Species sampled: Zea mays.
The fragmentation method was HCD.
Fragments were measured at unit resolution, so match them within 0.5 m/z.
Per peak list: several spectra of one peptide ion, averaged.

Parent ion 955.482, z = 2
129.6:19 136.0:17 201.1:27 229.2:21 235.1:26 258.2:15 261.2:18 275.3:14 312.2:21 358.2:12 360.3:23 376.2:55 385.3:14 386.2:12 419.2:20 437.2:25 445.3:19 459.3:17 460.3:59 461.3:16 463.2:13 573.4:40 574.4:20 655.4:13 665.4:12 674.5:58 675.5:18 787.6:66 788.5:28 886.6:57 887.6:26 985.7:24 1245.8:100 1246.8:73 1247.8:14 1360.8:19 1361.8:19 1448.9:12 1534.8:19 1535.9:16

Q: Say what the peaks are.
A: 275.3 (y2 +QK), 460.3 (y4 +GQ), 573.4 (y5 +L), 674.5 (y6 +T), 787.6 (y7 +L), 886.6 (y8 +V), 985.7 (y9 +V), 1245.8 (y11 +PY), 1360.8 (y12 +D), 1534.8 (y14 +SS), 229.2 (b2 +DL), 376.2 (b3 +M(+15.99)), 463.2 (b4 +S), 665.4 (b6 +SD), 258.2 (y2-NH3), 385.3 (y3-H2O), 358.2 (b3-H2O), 445.3 (b4-H2O), 201.1 (a2), 136.0 (immonium Y), 461.3 (y4 isotope), 574.4 (y5 isotope), 675.5 (y6 isotope), 788.5 (y7 isotope), 887.6 (y8 isotope), 1246.8 (y11 isotope), 1361.8 (y12 isotope), 1535.9 (y14 isotope)

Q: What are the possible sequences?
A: DLM(+15.99)SSDPYVVLTLGQQK
Probability: 99%

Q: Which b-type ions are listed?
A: b2, b3, b4 and b6.

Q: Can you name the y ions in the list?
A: y2, y4, y5, y6, y7, y8, y9, y11, y12 and y14.

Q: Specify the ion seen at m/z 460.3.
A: m/z 460.3 is due to y4, that is, the last 4 residues (GQQK), charge 1+.

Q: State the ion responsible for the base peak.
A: The ion y11 accounts for m/z 1245.8: the last 11 residues (PYVVLTLGQQK), charge 1+.